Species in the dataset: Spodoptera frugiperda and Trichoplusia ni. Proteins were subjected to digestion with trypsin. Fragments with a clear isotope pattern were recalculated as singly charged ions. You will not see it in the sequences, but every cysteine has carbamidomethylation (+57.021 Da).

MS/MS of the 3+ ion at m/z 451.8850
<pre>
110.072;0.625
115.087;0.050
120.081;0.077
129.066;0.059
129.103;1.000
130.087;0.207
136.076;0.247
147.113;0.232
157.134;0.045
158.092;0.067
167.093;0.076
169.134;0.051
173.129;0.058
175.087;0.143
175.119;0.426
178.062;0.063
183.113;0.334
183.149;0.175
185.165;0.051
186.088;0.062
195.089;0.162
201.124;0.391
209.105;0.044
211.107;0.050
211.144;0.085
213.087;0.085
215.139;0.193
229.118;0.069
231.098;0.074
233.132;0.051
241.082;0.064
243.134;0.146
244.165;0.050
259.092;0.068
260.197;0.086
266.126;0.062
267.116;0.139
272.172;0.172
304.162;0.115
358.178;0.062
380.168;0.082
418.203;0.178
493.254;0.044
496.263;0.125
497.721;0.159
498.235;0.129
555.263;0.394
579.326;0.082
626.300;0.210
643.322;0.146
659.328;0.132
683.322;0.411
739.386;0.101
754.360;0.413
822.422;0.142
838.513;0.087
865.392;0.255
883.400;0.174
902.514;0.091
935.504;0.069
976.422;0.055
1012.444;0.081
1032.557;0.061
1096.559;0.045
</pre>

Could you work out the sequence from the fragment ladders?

The precursor at m/z 451.8850, charge 3+, has a neutral mass of 1352.633 Da.

y ladder from the C-terminus, baseline water + proton = 19.018:
y1 175.119: +156.101 = R
y2 304.162: +129.043 = E
y3 418.203: +114.041 = N
y4 555.263: +137.060 = H
y5 626.300: +71.037 = A
y6 683.322: +57.022 = G
y7 754.360: +71.038 = A
y8 883.400: +129.040 = E
y9 1012.444: +129.044 = E
What remains between the final y ion and the whole peptide (MH+)? 341.20 = a gap, not read here

Together the steps give (341.20 Da)EEAGAHNER, with each open stretch written as its mass.

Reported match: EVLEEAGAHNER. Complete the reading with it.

EVL accounts for the 341.20 gap (calc. 341.195).
The whole peptide comes to 1352.632 Da, against 1352.633 measured.

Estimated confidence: very high, 99%
Peak identities: 110.07 immonium H | 175.12 y1 | 754.36 y7 | 683.32 y6 | 555.26 y4 | 201.12 a2 | 865.39 y8-H2O | 626.30 y5 | 215.14 internal-LE-CO | 418.20 y3 | 883.40 y8 | 497.72 y9-H2O++ | 243.13 internal-LE | 304.16 y2 | 380.17 internal-GAHN | 1012.44 y9 | 231.10 internal-EE-CO | 229.12 b2 | 259.09 internal-EE | 158.09 y1-NH3 | 241.08 internal-EE-H2O | 266.13 internal-GAH | 129.07 internal-AG | 211.11 b2-H2O | 209.11 internal-AH